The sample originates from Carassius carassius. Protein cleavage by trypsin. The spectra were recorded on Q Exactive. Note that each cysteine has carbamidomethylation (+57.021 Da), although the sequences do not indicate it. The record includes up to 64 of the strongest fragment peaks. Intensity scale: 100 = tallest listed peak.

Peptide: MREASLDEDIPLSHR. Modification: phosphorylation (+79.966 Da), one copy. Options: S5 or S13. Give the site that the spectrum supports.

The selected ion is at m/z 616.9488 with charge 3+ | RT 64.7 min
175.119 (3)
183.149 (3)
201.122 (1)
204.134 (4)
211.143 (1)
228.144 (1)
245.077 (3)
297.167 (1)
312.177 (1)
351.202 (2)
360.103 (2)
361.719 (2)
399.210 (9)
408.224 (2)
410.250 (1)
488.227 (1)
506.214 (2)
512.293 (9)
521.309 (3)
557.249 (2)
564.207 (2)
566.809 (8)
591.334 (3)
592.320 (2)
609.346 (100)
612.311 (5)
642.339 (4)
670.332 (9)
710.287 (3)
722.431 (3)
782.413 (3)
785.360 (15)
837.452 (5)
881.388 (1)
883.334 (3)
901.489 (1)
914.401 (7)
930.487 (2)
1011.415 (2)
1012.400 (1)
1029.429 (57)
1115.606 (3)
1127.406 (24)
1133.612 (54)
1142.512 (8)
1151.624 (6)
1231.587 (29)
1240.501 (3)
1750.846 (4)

The modified site is S5, giving MREAS[+79.9663]LDEDIPLSHR. The signal assigned to y_4 at 512.293, y_5 at 609.346 and b_9 at 1127.406 is compatible with S5 and not with S13.

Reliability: 99%
Labelled peaks:
- 609.346: y_5
- 1029.429: b_9-H3PO4
- 1127.406: b_9
- 785.360: b_7-H3PO4
- 512.293: y_4
- 670.332: b_6-H3PO4
- 399.210: y_3
- 1142.512: b_10-H3PO4
- 914.401: b_8-H3PO4
- 837.452: y_7
- 883.334: b_7
- 1240.501: b_10
- 175.119: y_1
- 183.149: internal IP-CO
- 591.334: y_5-H2O
- 245.077: internal DE
- 722.431: y_6
- 557.249: b_5-H3PO4
- 592.320: y_5-NH3
- 361.719: y_6++
- 360.103: internal DED
- 564.207: b_9++
- 211.143: internal IP
- 488.227: b_4
- 201.122: internal LS
- 312.177: y_2